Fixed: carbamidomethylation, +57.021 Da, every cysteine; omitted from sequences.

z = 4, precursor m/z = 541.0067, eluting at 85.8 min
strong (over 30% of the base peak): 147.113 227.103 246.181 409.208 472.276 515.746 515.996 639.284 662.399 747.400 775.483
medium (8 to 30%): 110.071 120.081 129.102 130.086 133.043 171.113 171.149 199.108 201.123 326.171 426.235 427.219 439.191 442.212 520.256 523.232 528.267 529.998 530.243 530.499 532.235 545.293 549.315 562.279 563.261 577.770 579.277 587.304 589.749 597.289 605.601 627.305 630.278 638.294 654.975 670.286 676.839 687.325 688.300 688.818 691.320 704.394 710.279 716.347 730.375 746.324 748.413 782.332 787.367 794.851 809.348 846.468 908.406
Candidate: not identified
Neutral mass: 2159.998 Da

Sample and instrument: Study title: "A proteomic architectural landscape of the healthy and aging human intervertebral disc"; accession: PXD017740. Sampled organism(s): Homo sapiens. The sample: material: intervertebral disc; extract: 4M guanidine hydrochloride extract, tryptic peptides; fraction: high pH reversed-phase fraction 2. Proteins were subjected to digestion with trypsin. Recorded with HCD fragmentation (instrument: Orbitrap Fusion Lumos).